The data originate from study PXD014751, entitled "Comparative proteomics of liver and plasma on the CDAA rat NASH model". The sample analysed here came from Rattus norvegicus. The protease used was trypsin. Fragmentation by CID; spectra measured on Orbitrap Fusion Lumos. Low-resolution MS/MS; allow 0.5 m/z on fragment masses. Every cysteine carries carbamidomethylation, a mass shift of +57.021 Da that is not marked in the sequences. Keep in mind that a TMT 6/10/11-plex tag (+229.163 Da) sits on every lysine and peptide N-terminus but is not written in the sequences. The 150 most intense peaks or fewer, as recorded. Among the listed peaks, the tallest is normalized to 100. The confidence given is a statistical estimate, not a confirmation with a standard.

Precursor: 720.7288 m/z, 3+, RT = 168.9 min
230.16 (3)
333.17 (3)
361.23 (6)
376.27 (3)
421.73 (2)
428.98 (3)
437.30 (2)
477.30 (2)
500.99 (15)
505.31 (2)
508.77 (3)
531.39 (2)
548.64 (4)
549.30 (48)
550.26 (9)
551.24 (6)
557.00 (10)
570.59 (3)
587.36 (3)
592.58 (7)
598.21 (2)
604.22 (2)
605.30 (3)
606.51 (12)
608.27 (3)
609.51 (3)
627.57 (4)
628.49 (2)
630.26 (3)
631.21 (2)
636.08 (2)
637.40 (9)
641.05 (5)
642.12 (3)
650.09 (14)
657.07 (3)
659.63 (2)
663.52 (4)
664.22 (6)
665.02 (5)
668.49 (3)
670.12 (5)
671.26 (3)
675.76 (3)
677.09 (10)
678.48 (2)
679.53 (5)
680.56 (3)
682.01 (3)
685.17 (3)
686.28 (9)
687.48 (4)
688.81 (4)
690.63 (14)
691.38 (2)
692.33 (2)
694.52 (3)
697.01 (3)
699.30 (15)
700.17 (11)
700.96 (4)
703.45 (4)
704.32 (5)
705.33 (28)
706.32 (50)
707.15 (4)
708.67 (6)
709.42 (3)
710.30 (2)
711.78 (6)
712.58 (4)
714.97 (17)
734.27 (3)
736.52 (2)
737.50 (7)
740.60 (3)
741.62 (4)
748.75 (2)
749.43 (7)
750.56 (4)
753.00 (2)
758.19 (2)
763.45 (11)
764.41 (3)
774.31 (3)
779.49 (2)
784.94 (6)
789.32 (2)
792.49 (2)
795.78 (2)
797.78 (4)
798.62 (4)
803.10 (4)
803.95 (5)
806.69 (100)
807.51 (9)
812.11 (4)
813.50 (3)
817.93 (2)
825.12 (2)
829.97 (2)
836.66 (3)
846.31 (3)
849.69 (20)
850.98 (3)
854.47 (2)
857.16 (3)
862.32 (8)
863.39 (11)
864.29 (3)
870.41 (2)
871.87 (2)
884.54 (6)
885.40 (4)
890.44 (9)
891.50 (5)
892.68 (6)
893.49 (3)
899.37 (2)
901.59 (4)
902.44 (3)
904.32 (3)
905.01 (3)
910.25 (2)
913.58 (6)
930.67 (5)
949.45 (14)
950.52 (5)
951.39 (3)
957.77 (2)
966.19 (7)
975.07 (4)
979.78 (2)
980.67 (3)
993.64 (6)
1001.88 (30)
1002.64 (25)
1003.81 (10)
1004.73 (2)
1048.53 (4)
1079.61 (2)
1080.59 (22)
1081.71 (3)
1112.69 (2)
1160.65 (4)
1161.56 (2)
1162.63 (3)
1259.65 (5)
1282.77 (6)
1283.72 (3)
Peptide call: AFRVPTPNVSVVDLTCR
Confidence: 99%
Competing matches: none
Elemental formula: C92[13C]4H159N26[15N]O27S
Mass error: -3.6 ppm
Cleavages seen: 10 of 16
Cleavage: one end was not made by the enzyme
Assigned peaks: 549.30 [y4], 550.26 [y4 iso1], 557.00 [b8++], 606.51 [b9++], 650.09 [b10++], 664.22 [y5], 690.63 [b11-H2O++], 699.30 [b11++], 703.45 [b4], 714.97 [parent-H2O+++], 763.45 [y6], 764.41 [y6 iso1], 806.69 [b13++], 863.39 [b14++], 901.59 [b6], 902.44 [b6 iso1], 949.45 [y8], 950.52 [y8 iso1], 1048.53 [y9], 1112.69 [b8], 1162.63 [y10], 1259.65 [y11]